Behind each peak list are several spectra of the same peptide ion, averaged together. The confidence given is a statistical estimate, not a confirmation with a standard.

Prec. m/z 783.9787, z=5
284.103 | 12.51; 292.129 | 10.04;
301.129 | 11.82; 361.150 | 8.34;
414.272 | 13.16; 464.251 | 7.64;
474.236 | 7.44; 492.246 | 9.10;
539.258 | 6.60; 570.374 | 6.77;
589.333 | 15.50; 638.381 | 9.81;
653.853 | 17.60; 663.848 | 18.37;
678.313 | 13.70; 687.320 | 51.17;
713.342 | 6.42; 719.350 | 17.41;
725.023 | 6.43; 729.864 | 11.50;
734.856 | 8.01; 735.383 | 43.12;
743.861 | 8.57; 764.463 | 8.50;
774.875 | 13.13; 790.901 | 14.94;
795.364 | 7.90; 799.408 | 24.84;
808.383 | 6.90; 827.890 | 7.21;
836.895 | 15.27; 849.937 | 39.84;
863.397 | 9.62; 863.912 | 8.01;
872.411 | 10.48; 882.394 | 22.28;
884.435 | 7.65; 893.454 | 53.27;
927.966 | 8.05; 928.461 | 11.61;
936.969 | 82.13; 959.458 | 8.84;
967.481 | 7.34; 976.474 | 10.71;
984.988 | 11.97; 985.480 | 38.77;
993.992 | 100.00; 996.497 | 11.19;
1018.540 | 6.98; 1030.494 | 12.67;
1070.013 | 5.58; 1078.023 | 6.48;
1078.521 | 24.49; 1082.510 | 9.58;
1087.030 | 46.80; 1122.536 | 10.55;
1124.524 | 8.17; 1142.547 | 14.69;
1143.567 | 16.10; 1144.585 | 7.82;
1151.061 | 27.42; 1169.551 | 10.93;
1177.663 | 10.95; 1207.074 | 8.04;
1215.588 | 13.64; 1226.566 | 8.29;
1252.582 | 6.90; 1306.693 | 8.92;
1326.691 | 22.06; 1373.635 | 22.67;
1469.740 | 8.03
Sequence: FGSSISGSHVAIDDIEGAWNSSTQYEGGNKGHRPAVKG, 99%
Modifications: none
Calculated mass: 3914.8572 Da
Share of listed intensity explained: 72%
Bonds covered: 17 of 37
Taxon: Escherichia coli
Stretches of unproven order: F1-S3, S4-I5, S6-V10, I12-D14, G27-G38
Fragment assignments: b3 (292.129), WN internal (301.129), b4-18 (361.150), a5 (464.251), b5-18 (474.236), b5 (492.246), y12^2 (589.333), y13^2 (653.853), b14-18^2 (678.313), b14^2 (687.320), y20^3 (725.023), b15-18^2 (734.856), y14^2 (735.383), b15^2 (743.861), y15-17^2 (790.901), y15^2 (799.408), b16^2 (808.383), b17-18^2 (827.890), b17^2 (836.895), y16^2 (849.937), b18^2 (872.411), y17^2 (893.454), y18-18^2 (927.966), y18-17^2 (928.461), y18^2 (936.969), b10 (959.458), y19-18^2 (984.988), y19-17^2 (985.480), y19^2 (993.992), b11 (1030.494), y20-18^2 (1078.023), y20-17^2 (1078.521), y20^2 (1087.030), y22-17^2 (1142.547), y22^2 (1151.061), y12 (1177.663), y23-17^2 (1207.074), y23^2 (1215.588), y13 (1306.693), b14 (1373.635)

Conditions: Organism: Escherichia coli. The fragmentation method was HCD.